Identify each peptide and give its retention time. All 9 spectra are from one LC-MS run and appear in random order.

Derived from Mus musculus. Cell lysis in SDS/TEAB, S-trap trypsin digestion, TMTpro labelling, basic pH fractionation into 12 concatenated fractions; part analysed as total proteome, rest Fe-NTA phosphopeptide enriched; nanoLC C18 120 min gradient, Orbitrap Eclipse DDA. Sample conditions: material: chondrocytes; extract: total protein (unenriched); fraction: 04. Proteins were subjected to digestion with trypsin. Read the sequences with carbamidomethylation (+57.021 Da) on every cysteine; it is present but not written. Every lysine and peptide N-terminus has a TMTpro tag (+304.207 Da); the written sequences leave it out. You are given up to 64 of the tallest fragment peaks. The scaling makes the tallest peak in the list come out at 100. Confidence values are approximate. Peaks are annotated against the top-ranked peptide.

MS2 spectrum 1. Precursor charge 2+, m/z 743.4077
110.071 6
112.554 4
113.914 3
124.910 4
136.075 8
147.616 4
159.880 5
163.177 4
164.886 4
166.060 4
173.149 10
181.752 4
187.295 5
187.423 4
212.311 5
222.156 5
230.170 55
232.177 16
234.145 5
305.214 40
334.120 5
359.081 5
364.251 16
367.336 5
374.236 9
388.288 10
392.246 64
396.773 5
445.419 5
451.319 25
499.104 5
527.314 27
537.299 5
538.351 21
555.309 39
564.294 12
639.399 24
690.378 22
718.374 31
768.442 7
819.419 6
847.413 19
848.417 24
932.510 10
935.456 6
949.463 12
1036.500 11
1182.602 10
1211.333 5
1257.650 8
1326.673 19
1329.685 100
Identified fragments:
392.246 b1
305.214 tag ion
555.309 b2
718.374 b3
527.314 a2
451.319 y1
639.399 y3
690.378 a3
538.351 y2
847.413 b4
364.251 a1
136.075 immonium Y
768.442 y4
819.419 a4
537.299 b2-H2O
Top hit: SYYETSK
Conf.: 99%
Recorded at 50.6 min

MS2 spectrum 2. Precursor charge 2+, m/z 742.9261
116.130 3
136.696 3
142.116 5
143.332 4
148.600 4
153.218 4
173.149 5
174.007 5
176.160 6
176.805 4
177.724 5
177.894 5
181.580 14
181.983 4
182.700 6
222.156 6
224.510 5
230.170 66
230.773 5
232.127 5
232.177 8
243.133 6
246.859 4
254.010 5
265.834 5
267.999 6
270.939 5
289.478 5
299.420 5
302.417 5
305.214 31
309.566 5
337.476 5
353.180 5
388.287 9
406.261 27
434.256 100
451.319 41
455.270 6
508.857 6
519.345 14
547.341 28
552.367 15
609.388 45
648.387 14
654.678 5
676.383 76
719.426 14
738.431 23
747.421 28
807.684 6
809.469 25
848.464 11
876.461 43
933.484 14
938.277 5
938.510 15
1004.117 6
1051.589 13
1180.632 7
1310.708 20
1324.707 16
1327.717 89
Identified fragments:
434.256 b1
676.383 b3
609.388 y3
876.461 b5
451.319 y1
305.214 tag ion
547.341 b2
747.421 b4
406.261 a1
809.469 y5
738.431 y4
552.367 y2
938.510 y6
719.426 a4
519.345 a2
648.387 a3
933.484 b6
1051.589 y7
848.464 a5
243.133 internal LE
Top hit: ELEAEGTK
Conf.: 99%
Recorded at 52.8 min

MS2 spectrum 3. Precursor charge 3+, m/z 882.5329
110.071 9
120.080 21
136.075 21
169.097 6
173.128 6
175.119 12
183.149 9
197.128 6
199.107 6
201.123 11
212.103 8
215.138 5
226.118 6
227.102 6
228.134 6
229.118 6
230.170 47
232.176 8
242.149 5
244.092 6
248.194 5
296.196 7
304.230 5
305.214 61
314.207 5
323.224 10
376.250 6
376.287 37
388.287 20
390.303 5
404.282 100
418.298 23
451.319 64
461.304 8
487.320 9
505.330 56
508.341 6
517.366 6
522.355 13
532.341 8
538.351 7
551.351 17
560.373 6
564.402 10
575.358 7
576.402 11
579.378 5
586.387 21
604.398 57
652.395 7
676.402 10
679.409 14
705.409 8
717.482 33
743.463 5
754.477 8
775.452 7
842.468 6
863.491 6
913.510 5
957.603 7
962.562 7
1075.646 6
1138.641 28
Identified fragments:
404.282 b1
451.319 y1
305.214 tag ion
376.287 a1
1138.641 y7
120.080 immonium F
551.351 b2
754.477 b8^2+
962.562 b6
652.395 y3
957.603 internal PSQVLK
538.351 y2
1075.646 b7
863.491 b5
Top hit: VFPSQVLKPFLENSK
Conf.: 99%
Recorded at 112.6 min

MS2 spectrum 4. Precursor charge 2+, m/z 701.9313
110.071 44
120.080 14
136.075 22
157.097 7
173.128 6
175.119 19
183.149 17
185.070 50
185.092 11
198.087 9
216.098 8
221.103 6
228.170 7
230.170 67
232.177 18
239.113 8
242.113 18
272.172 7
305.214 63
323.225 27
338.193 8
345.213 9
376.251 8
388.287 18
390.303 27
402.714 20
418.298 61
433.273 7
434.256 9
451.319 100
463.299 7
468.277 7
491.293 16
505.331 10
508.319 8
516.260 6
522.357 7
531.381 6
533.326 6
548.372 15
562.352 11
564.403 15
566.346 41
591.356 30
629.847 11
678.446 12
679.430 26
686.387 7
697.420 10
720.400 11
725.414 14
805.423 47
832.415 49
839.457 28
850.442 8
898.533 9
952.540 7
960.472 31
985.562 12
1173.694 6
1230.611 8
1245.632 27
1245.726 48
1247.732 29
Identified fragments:
451.319 y1
305.214 tag ion
418.298 b1
839.457 b5
390.303 a1
136.075 immonium Y
564.403 y2
725.414 b4
678.446 y3
985.562 y6
562.352 b3
697.420 a4
505.331 b2
898.533 y5
952.540 b6
Top hit: ISGYNIK
Conf.: 99%
Recorded at 72.7 min

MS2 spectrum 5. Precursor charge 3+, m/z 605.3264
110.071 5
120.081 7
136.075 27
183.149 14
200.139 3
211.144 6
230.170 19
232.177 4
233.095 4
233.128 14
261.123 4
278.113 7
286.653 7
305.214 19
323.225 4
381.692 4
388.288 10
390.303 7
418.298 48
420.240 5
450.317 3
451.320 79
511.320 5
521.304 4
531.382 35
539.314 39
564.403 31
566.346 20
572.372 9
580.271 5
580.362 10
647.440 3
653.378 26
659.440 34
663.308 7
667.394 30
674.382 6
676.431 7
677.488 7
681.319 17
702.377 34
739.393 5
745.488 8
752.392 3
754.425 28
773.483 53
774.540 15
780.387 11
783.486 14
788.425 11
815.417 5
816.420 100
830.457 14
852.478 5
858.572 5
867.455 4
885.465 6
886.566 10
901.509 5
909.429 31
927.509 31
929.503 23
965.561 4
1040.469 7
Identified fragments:
816.420 b4
451.320 y1
539.314 b2
702.377 b3
754.425 y4
136.075 immonium Y
653.378 y3
929.503 b5
566.346 y2
305.214 tag ion
788.425 a4
120.081 immonium F
674.382 a3
885.465 y5
901.509 a5
511.320 a2
867.455 y5-H2O
521.304 b2-H2O
Top hit: SFYNLMTSDK
Conf.: 99%
Likely also present: DCTVEMPILK (3+, m/z 605.34): y2 564.403, b2 580.271, y3 677.488, b3 681.319, y4 774.540, b4 780.387, b5 909.429, b6 1040.469
Recorded at 94.3 min

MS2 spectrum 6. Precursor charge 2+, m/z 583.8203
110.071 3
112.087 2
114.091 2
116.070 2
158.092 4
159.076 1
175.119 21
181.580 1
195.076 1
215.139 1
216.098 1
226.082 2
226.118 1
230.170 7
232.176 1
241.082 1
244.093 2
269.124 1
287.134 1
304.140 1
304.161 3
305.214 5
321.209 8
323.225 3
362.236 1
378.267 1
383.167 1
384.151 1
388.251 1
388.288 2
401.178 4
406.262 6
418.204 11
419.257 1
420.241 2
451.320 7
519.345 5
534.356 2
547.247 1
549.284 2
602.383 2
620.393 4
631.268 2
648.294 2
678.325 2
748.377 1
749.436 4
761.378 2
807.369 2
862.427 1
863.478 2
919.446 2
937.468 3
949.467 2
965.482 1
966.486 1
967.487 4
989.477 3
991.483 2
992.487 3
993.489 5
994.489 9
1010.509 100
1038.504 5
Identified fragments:
175.119 y1
418.204 y3
406.262 b1
305.214 tag ion
519.345 b2
401.178 y3-NH3
620.393 b3
749.436 b4
158.092 y1-NH3
304.161 y2
761.378 y6
648.294 y5
863.478 b5
602.383 b3-H2O
112.087 immonium R-NH3
631.268 y5-NH3
287.134 y2-NH3
547.247 y4
378.267 a1
Top hit: TLTENER
Conf.: 99%
Recorded at 34.8 min

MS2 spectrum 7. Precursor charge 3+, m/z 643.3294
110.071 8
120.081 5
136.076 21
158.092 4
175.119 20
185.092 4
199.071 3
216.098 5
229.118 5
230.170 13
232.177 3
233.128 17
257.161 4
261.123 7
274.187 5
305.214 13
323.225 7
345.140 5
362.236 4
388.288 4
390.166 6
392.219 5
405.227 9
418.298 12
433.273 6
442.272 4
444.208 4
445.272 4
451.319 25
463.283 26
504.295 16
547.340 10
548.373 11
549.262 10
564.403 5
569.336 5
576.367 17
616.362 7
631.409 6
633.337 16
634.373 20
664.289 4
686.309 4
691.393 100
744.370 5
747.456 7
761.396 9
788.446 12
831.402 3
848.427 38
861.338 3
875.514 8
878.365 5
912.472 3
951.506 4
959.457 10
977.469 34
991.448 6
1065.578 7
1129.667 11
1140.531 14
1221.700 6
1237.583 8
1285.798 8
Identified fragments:
691.393 b4
848.427 y7
977.469 y8
463.283 b2
136.076 immonium Y
175.119 y1
576.367 b3
233.128 internal PY-CO
504.295 y4
633.337 y5
1140.531 y9
305.214 tag ion
788.446 b5
548.373 a3
959.457 y8-H2O
405.227 y3
761.396 y6
1237.583 y10
261.123 internal PY
390.166 internal PYE
216.098 internal SQ
744.370 y6-NH3
345.140 internal ESQ
274.187 y2
229.118 internal LD
158.092 y1-NH3
362.236 b1
951.506 b6
444.208 internal SQEV
257.161 y2-NH3
445.272 b2-H2O
831.402 y7-NH3
Top hit: GTLDPYESQEVMVR
Conf.: 99%
Recorded at 76.2 min

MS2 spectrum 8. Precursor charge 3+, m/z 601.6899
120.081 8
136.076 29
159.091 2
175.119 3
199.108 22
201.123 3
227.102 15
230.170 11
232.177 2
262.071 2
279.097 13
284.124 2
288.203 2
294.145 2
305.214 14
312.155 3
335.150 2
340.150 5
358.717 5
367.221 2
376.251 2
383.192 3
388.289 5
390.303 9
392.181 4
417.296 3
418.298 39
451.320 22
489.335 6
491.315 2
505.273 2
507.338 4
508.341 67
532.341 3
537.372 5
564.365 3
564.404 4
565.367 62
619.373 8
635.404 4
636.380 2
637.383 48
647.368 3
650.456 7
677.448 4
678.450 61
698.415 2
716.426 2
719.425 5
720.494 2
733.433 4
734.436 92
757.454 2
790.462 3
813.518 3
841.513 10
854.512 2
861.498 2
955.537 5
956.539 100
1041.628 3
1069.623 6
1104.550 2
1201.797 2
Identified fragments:
956.539 b5
734.436 y4
508.341 y2
565.367 b2
678.450 b3
637.383 y3
418.298 b1
136.076 immonium Y
451.320 y1
199.108 internal PE-CO
227.102 internal PE
305.214 tag ion
279.097 internal YD
841.513 b4
390.303 a1
619.373 y3-H2O
120.081 immonium F
650.456 a3
1069.623 b6
537.372 a2
358.717 y4-H2O^2+
392.181 internal LYD
813.518 a4
1041.628 a6
491.315 y2-NH3
284.124 internal PEG
716.426 y4-H2O
Top hit: LFLYDLPEGK
Conf.: 99%
Recorded at 110.2 min

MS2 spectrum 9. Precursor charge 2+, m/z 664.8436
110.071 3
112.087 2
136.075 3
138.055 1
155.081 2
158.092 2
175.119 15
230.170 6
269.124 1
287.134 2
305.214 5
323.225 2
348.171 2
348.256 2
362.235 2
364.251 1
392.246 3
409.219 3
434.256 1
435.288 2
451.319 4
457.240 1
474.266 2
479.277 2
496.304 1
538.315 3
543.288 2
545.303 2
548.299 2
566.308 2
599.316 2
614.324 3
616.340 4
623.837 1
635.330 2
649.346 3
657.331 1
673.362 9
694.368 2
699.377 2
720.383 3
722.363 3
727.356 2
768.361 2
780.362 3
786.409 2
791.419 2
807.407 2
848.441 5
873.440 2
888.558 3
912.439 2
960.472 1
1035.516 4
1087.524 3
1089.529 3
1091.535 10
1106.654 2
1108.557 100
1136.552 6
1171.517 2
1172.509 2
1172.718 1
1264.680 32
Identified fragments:
175.119 y1
1136.552 b9-H2O
305.214 tag ion
848.441 b7-CH4SO
616.340 y6
538.315 a3
392.246 b1
649.346 b4-CH4SO
720.383 b5-CH4SO
791.419 b6-CH4SO
699.377 y7-CH4SO
158.092 y1-NH3
287.134 y2-NH3
545.303 y5
566.308 b3
786.409 y8-CH4SO
599.316 y6-NH3
479.277 b2
873.440 y9-CH4SO
912.439 b7
474.266 y4
548.299 b3-H2O
112.087 immonium R-NH3
364.251 a1
457.240 y4-NH3
Top hit: SSSM(+15.99)AAGLER
Conf.: 99%
Recorded at 33.8 min